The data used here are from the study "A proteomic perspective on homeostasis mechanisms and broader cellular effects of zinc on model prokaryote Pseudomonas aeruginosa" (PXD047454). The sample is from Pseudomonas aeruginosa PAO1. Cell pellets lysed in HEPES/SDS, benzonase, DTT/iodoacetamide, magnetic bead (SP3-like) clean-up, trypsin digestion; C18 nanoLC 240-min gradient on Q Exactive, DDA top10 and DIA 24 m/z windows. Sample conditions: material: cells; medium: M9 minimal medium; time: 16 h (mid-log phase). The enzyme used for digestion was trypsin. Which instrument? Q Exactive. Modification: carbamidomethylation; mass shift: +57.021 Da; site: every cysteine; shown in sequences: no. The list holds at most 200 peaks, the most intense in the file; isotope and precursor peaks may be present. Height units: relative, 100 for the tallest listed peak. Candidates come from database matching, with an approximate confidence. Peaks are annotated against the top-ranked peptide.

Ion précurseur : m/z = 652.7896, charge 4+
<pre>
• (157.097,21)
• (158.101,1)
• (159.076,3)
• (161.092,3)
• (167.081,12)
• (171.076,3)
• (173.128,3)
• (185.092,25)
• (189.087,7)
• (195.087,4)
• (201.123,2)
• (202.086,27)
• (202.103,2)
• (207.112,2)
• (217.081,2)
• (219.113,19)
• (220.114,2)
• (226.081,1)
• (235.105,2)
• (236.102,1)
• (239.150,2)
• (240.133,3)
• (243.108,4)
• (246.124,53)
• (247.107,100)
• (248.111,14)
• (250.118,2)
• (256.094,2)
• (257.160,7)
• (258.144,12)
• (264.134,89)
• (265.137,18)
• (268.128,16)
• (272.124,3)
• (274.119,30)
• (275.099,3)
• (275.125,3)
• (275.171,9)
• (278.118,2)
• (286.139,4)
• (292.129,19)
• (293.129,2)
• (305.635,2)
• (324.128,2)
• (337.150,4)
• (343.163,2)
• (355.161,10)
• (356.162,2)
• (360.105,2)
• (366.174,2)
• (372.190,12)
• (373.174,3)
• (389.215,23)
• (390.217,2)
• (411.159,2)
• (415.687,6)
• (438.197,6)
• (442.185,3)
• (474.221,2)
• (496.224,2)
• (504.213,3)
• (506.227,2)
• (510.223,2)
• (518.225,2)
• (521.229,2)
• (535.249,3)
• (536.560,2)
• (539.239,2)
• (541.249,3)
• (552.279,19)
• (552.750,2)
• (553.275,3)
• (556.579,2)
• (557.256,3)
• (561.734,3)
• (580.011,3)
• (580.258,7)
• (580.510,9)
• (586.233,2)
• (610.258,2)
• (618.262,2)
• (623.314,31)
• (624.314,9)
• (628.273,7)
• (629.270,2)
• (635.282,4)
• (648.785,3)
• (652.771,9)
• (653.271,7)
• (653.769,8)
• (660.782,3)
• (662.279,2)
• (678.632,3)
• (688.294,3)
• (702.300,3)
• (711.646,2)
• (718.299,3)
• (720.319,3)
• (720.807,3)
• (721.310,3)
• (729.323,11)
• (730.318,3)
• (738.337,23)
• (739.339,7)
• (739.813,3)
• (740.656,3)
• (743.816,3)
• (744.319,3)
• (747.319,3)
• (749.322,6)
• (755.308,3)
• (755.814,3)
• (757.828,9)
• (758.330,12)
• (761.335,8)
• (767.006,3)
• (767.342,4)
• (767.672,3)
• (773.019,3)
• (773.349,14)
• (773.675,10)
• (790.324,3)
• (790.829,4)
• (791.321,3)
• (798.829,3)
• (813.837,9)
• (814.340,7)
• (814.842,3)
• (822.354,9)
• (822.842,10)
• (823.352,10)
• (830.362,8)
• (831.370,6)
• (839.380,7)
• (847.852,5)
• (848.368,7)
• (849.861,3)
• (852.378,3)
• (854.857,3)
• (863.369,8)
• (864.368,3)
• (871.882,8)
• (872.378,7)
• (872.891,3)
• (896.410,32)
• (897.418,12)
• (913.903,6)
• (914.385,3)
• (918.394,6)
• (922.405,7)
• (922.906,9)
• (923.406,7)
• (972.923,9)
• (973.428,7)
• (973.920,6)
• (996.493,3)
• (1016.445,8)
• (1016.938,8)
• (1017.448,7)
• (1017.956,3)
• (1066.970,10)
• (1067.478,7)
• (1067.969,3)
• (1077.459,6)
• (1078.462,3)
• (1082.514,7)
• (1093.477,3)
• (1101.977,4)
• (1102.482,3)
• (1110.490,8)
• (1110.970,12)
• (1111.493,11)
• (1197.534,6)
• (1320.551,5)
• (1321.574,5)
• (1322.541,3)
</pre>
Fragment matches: 275.171: y2, 389.215: y3, 552.279: y4, 623.314: y5, 738.337: y6, 839.380: y7, 896.410: y8, 1082.514: y10, 610.258: y11 2+, 1320.551: y12, 660.782: y12 2+, 729.323: y13 2+, 757.828: y14 2+, 822.354: y15 2+, 871.882: y16 2+, 922.405: y17 2+, 972.923: y18 2+, 1016.445: y19 2+, 1066.970: y20 2+, 711.646: y20 3+, 740.656: y21 3+, 773.019: y22 3+, 580.011: y22 4+, 292.129: b2, 1110.490: b21 2+, 257.160: y2-H2O, 258.144: y2-NH3, 372.190: y3-NH3, 535.249: y4-NH3, 268.128: y4-NH3 2+, 720.319: y6-H2O, 720.807: y13-NH3 2+, 749.322: y14-NH3 2+, 813.837: y15-NH3 2+, 863.369: y16-NH3 2+, 913.903: y17-NH3 2+, 274.119: b2-H2O, 275.099: b2-NH3, 747.319: b7-H2O, 848.368: b8-H2O, 1077.459: b10-NH3, 755.308: b14-NH3 2+, 798.829: b15-NH3 2+, 847.852: b16-H2O 2+, 1101.977: b21-NH3 2+, 264.134: a2, 157.097: internal-VG, 159.076: internal-GT, 161.092: internal-ST-CO, 167.081: internal-PS-H2O, 171.076: internal-ST-H2O, 173.128: internal-TV-CO, 185.092: internal-PS, 189.087: internal-ST, 195.087: internal-GH, 201.123: internal-TV, 217.081: internal-TD, 243.108: internal-NQ, 286.139: internal-PST, 324.128: internal-EGH, 373.174: internal-PSTS, 474.221: internal-PSTST, 158.101: internal-VG iso1, 265.137: a2 iso1, 275.125: b2-H2O iso1, 293.129: b2 iso1, 390.217: y3 iso1, 580.258: y22 4+ iso1, 580.510: y22 4+ iso2, 624.314: y5 iso1, 721.310: y13-NH3 2+ iso1, 739.339: y6 iso1, 755.814: b14-NH3 2+ iso1, 758.330: y14 2+ iso1, 814.340: y15-NH3 2+ iso1, 814.842: y15-NH3 2+ iso2, 872.378: y16 2+ iso1, 897.418: y8 iso1, 922.906: y17 2+ iso1, 923.406: y17 2+ iso2, 973.428: y18 2+ iso1, 1016.938: y19 2+ iso1, 1017.448: y19 2+ iso2, 1017.956: y19 2+ iso3, 1067.478: y20 2+ iso1, 1078.462: b10-NH3 iso1, 1102.482: b21-NH3 2+ iso1
Peptide matches:
  QYPSTSTTVEGHTDSVGTDAYNQK plus a sodium ion in place of a proton (+21.982 Da), site not determined: 90%
Species: Pseudomonas aeruginosa